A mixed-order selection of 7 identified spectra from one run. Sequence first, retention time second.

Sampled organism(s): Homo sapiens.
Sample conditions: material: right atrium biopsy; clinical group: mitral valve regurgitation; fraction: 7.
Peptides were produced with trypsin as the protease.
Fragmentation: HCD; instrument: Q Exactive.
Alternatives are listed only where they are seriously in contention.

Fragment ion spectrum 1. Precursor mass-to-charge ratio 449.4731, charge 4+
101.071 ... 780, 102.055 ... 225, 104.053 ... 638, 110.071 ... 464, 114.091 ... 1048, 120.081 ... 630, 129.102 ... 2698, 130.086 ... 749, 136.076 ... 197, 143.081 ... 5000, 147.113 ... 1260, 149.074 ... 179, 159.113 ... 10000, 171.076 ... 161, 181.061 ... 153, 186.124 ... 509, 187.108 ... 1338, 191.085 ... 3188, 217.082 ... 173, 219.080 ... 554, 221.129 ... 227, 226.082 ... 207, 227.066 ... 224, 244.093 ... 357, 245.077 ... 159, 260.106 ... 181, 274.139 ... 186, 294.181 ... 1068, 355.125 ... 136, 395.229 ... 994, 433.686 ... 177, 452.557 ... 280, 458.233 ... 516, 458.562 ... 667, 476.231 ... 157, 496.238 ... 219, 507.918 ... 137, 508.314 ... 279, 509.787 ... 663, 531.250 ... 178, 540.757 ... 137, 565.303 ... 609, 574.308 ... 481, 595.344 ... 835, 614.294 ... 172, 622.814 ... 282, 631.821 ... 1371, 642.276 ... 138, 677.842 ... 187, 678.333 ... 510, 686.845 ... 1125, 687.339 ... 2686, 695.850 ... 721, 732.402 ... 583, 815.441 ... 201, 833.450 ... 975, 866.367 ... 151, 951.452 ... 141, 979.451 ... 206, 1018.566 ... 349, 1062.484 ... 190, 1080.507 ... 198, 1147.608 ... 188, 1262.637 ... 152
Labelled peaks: y1 +K 147.113 | y2 +F 294.181 | y3 +T 395.229 | y4 +I 508.314 | y5 +S 595.344 | y6 +H 732.402 | y7 +T 833.450 | y9 +GK 1018.566 | y9++ 509.787 | y10 +E 1147.608 | y10++ 574.308 | y11 +D 1262.637 | y11++ 631.821 | y12++ +Q 695.850 | y13+++ +M 507.918 | b2 +SV 187.108 | b3 +S 274.139 | y1-H2O 129.102 | y1-NH3 130.086 | y7-H2O 815.441 | y10-H2O++ 565.303 | y11-H2O++ 622.814 | y12-H2O++ 686.845 | y12-NH3++ 687.339 | a2 159.113 | GK internal 186.124 | SM-CO internal 191.085 | DE-CO internal 217.082 | SM internal 219.080 | DE-H2O internal 227.066 | QD internal 244.093 | DE internal 245.077 | MQ internal 260.106 | Imm-Q 101.071 | Imm-E 102.055 | Imm-M 104.053 | Imm-H 110.071 | Imm-F 120.081
Leading candidate: SVSMQDEGKTHSITFK - 0.99
RT: 21.1 min

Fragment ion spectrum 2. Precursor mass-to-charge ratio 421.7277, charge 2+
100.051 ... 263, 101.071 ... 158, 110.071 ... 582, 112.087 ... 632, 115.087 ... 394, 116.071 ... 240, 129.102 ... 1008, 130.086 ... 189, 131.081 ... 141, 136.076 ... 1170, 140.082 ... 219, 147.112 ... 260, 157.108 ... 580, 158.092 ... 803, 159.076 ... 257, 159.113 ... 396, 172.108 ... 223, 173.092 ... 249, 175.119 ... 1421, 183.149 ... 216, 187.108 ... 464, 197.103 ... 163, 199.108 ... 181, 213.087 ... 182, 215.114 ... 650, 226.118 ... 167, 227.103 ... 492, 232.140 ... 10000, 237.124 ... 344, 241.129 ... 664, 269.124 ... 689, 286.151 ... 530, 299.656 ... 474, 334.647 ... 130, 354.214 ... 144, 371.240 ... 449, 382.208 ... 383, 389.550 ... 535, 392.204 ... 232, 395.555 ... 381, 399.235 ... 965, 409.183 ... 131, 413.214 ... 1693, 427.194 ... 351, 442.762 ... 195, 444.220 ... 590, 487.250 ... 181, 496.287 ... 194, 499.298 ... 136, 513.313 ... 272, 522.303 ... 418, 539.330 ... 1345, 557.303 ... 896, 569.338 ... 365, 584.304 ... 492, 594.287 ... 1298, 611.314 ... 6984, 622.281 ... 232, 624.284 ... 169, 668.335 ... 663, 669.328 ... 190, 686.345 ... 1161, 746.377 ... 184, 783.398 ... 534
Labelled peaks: y1 +R 175.119 | y2 +G 232.140 | y4 +PD 444.220 | y5 +L 557.303 | y6 +E 686.345 | b2 +RE 286.151 | b3 +L 399.235 | b4 +P 496.287 | b5 +D 611.314 | b6 +G 668.335 | y1-H2O 157.108 | y1-NH3 158.092 | y2-NH3 215.114 | y4-NH3 427.194 | b2-NH3 269.124 | b3-NH3 382.208 | b5-NH3 594.287 | a3 371.240 | parent-NH3++ 413.214 | PD internal 213.087 | Imm-R-NH3 112.087
Leading candidate: RELPDGR - 0.99
RT: 8.0 min

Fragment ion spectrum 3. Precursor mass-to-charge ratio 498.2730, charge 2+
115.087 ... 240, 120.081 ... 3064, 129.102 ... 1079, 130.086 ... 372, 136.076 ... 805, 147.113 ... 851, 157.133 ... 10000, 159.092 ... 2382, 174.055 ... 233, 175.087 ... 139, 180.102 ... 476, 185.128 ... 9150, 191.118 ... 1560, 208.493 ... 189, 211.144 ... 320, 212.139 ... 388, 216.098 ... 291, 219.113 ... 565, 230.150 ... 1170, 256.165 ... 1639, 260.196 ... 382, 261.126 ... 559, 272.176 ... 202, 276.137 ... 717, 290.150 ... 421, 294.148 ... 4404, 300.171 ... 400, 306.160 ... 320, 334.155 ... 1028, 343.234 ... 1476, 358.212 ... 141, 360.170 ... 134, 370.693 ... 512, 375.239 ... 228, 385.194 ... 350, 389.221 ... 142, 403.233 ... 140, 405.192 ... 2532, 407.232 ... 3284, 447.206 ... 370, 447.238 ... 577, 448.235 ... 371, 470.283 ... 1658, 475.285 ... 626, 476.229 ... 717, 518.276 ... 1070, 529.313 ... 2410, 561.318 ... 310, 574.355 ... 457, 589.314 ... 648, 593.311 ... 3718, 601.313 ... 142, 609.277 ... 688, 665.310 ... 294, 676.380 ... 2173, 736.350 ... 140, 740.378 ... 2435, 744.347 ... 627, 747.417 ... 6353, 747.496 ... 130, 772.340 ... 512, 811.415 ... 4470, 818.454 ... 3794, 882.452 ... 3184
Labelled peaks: y1 +K 147.113 | y2 +M[Oxidation] 294.148 | y3 +L 407.232 | y4 +W 593.311 | y5 +F 740.378 | y5++ 370.693 | y6 +A 811.415 | y7 +A 882.452 | b2 +LA 185.128 | b3 +A 256.165 | b4 +F 403.233 | b5 +W 589.314 | y1-H2O 129.102 | y1-NH3 130.086 | y2-CH4SO 230.150 | y2-H2O 276.137 | y3-CH4SO 343.234 | y3-H2O 389.221 | y4-CH4SO 529.313 | y5-CH4SO 676.380 | y6-CH4SO 747.417 | y7-CH4SO 818.454 | a2 157.133 | a4 375.239 | a5 561.318 | AF-CO internal 191.118 | AF internal 219.113 | LM[Oxidation] internal 261.126 | WL-CO internal 272.176 | AAF internal 290.150 | WL internal 300.171 | FW-CO internal 306.160 | FW internal 334.155 | AFW internal 405.192 | WLM[Oxidation] internal 447.206 | FWL internal 447.238 | AAFW internal 476.229 | AFWL internal 518.276 | Imm-F 120.081 | Imm-W 159.092
Leading candidate: LAAFWLM[Oxidation]K - 0.99
RT: 46.2 min

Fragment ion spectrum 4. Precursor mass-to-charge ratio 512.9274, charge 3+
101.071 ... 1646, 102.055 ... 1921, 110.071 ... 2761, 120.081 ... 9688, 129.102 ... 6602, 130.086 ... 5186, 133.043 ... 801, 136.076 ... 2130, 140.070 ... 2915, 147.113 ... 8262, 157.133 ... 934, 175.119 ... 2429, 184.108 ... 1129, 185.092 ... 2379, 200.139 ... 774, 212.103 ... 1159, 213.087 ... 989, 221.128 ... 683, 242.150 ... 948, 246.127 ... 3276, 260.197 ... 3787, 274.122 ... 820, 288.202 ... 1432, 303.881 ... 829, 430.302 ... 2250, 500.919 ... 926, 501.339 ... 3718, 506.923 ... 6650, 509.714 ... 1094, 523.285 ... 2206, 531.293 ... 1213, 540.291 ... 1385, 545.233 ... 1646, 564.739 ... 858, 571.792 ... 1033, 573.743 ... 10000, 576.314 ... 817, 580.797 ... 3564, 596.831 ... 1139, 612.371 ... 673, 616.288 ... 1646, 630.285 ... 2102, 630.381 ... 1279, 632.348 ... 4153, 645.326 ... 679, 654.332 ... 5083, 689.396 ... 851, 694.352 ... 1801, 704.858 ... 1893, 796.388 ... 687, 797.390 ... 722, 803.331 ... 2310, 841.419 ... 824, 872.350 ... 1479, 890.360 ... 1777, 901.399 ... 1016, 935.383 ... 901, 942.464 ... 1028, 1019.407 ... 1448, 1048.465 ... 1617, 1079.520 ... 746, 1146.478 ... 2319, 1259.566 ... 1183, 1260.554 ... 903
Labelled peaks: y1 +K 147.113 | y2 +I 260.197 | y4 +GL 430.302 | y5 +A 501.339 | y6 +E 630.381 | y10++ 523.285 | y11++ +D 580.797 | y12++ +F 654.332 | y13++ +T 704.858 | y1-H2O 129.102 | y1-NH3 130.086 | y6-H2O 612.371 | y11-H2O++ 571.792 | y12-H2O++ 645.326 | b2-H2O 212.103 | b2-NH3 213.087 | b7-NH3 803.331 | b8-NH3 890.360 | b9-NH3 1019.407 | b9-H2O++ 509.714 | b10-H2O++ 545.233 | b11-H2O 1146.478 | b11-H2O++ 573.743 | b12-H2O 1259.566 | b12-NH3 1260.554 | b12-H2O++ 630.285 | a1 101.071 | parent-H2O+++ 506.923 | AGL internal 242.150 | Imm-E 102.055 | Imm-F 120.081
Leading candidate: QTFDRDGSEAGLIK - 0.99
RT: 24.0 min

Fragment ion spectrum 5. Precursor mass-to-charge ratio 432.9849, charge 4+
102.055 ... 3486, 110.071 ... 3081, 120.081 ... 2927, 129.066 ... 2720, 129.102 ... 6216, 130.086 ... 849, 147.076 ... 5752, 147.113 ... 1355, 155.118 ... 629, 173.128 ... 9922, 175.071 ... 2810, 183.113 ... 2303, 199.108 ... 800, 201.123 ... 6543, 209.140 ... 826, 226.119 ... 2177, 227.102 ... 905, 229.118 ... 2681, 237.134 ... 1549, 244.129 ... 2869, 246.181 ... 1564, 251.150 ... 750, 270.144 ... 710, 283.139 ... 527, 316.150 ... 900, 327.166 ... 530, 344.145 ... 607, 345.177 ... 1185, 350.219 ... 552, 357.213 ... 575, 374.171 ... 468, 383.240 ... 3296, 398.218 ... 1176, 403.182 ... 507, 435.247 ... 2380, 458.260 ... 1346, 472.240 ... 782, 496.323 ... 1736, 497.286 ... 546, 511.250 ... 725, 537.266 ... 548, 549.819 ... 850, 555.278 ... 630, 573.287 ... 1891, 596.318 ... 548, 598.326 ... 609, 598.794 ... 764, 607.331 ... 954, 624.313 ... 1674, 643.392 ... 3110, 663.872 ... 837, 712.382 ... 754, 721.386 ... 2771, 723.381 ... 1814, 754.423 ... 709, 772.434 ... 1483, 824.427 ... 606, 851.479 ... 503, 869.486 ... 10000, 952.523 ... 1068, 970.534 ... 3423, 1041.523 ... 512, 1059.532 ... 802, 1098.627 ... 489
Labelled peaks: y1 +K 147.113 | y2 +V 246.181 | y3 +H 383.240 | y4 +L 496.323 | y5 +F 643.392 | y6 +E 772.434 | y7 +P 869.486 | y7++ 435.247 | y8 +T 970.534 | y9 +K 1098.627 | y9++ 549.819 | y10++ +D 607.331 | y11++ +L 663.872 | y12++ +D 721.386 | b2 +SS 175.071 | b4 +LD 403.182 | y1-H2O 129.102 | y1-NH3 130.086 | y6-H2O 754.423 | y7-H2O 851.479 | y8-H2O 952.523 | y10-H2O++ 598.326 | y12-H2O++ 712.382 | b3-H2O 270.144 | a2 147.076 | SL-CO internal 173.128 | SL-H2O internal 183.113 | TP internal 199.108 | SL internal 201.123 | HV-CO internal 209.140 | PE internal 227.102 | LD internal 229.118 | HV internal 237.134 | DK internal 244.129 | LH internal 251.150 | SLD internal 316.150 | DKT-H2O internal 327.166 | DLD internal 344.145 | DKT internal 345.177 | LHV internal 350.219 | LDK internal 357.213 | PEF internal 374.171 | FLH internal 398.218 | LDKT internal 458.260 | DLDK internal 472.240 | FLHV internal 497.286 | PEFLH internal 624.313 | PEFLHV internal 723.381 | Imm-E 102.055 | Imm-H 110.071 | Imm-F 120.081
Leading candidate: SSLDLDKTPEFLHVK - 0.99
RT: 40.3 min

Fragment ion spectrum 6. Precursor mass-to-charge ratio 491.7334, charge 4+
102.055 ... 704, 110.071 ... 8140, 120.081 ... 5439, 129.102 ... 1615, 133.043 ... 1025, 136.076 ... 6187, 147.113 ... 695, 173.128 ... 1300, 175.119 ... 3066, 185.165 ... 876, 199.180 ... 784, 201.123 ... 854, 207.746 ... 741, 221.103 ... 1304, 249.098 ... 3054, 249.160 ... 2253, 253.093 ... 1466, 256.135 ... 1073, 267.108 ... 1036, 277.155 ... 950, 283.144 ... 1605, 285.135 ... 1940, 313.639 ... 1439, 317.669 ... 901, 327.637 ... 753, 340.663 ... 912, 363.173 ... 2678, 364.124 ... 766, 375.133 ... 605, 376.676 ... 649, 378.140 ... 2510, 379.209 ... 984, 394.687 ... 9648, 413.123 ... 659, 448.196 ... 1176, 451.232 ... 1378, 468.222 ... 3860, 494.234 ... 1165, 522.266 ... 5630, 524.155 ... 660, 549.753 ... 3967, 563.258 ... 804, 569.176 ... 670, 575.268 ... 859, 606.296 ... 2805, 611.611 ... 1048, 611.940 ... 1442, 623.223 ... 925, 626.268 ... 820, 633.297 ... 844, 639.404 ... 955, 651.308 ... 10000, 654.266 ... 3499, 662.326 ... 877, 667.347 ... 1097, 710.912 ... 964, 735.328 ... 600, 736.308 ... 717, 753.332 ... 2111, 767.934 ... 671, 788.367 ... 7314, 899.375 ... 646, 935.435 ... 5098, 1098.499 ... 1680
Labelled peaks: y1 +R 175.119 | y3 +FE 451.232 | y4 +A 522.266 | y5 +E 651.308 | y6 +H 788.367 | y6++ 394.687 | y7 +F 935.435 | y7++ 468.222 | y8 +Y 1098.499 | y8++ 549.753 | y9++ +L 606.296 | b3 +LQH 379.209 | b4 +D 494.234 | b5 +C[Carbamidomethyl] 654.266 | b5++ 327.637 | b6 +V 753.332 | y5-H2O 633.297 | b6-H2O 735.328 | b6-NH3 736.308 | a5 626.268 | HE-H2O internal 249.098 | LY-CO internal 249.160 | HD internal 253.093 | HE internal 267.108 | LY internal 277.155 | FH internal 285.135 | DC[Carbamidomethyl]V internal 375.133 | HDC[Carbamidomethyl] internal 413.123 | YFH internal 448.196 | Imm-E 102.055 | Imm-H 110.071 | Imm-F 120.081 | Imm-C(cam) 133.043 | Imm-Y 136.076
Leading candidate: LQHDC[Carbamidomethyl]VLYFHEAFER - 0.99
RT: 38.1 min

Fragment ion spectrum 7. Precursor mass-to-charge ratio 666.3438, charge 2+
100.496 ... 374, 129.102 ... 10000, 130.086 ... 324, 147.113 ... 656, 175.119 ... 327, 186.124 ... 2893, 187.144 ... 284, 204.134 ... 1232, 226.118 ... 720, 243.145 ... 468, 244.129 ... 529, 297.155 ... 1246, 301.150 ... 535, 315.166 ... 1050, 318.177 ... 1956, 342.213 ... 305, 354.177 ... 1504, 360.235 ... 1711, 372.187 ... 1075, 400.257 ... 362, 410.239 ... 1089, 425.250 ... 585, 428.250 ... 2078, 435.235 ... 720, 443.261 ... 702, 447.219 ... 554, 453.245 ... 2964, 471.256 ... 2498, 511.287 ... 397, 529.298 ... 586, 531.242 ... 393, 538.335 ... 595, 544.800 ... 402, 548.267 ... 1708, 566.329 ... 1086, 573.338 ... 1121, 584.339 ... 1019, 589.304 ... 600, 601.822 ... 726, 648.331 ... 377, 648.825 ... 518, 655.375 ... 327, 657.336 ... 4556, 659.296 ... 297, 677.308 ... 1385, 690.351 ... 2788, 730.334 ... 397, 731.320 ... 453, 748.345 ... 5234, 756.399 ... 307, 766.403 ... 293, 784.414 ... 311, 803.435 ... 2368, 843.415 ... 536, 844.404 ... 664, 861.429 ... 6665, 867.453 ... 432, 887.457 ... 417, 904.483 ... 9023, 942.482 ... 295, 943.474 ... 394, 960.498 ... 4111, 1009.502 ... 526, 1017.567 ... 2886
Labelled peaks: y1 +K 147.113 | y2 +G 204.134 | y3 +N 318.177 | y4 +E 447.219 | y5 +T 548.267 | y6 +E 677.308 | y7 +A 748.345 | y8 +I 861.429 | y9 +V 960.498 | y10++ +K 544.800 | y12++ +GG 601.822 | b4 372.187 | b5 +V 471.256 | b6 +I 584.339 | b7 +A 655.375 | b8 +E 784.414 | y1-H2O 129.102 | y1-NH3 130.086 | y2-H2O 186.124 | y3-NH3 301.150 | y5-NH3 531.242 | y6-H2O 659.296 | y7-H2O 730.334 | y7-NH3 731.320 | y8-H2O 843.415 | y8-NH3 844.404 | y9-H2O 942.482 | y9-NH3 943.474 | b4-H2O 354.177 | b5-H2O 453.245 | b6-H2O 566.329 | b8-H2O 766.403 | b9-H2O 867.453 | a5 443.261 | parent-H2O++ 657.336 | GGK internal 243.145 | GGKV internal 342.213
Leading candidate: EGGKVIAETENGK - 0.99
RT: 9.8 min